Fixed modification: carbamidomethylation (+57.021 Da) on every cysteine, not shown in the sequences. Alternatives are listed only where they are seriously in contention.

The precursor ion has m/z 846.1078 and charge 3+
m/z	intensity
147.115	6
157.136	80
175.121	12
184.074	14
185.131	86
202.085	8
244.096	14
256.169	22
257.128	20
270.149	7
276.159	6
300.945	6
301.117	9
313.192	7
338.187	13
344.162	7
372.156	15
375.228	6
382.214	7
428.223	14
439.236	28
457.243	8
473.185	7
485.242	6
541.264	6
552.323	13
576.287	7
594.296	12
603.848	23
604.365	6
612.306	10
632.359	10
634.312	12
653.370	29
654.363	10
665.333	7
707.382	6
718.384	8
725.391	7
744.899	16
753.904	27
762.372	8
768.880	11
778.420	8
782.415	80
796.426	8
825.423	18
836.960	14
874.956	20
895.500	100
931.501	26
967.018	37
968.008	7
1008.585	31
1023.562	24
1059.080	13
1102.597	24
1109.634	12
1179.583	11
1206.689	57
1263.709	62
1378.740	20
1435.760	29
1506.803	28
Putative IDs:
* GSGMSALALVLNDKGFNVQGSDVEK (confidence 0.99)
PTMs: none; Matched intensity: 20%; Backbone bonds with an ion: 15 of 24
Fragment ions: 147.12 (y1), 276.16 (y2), 375.23 (y3), 634.31 (y6), 762.37 (y7), 1179.58 (y11), 768.88 (y14(2+)), 825.42 (y15(2+)), 874.96 (y16(2+)), 931.50 (y17(2+)), 967.02 (y18(2+)), 1023.56 (y19(2+)), 1059.08 (y20(2+)), 1102.60 (y21(2+)), 202.09 (b3), 184.07 (b3-H2O), 473.19 (b6-H2O)
Likely also present: AIAGDGPTLIETLTYR, charge 2, m/z 845.97; its peaks: 175.12 (y1), 185.13 (b2), 256.17 (b3), 313.19 (b4), 338.19 (y2), 428.22 (b5), 439.24 (y3), 485.24 (b6), 552.32 (y4), 653.37 (y5), 782.42 (y6), 796.43 (b9), 895.50 (y7), 1008.59 (y8), 1109.63 (y9), 1206.69 (y10), 1263.71 (y11), 1378.74 (y12), 1435.76 (y13), 1506.80 (y14)

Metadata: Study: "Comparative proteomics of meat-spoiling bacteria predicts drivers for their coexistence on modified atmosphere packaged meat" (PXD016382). The protease used was trypsin. Setup: Q Exactive HF-X, HCD.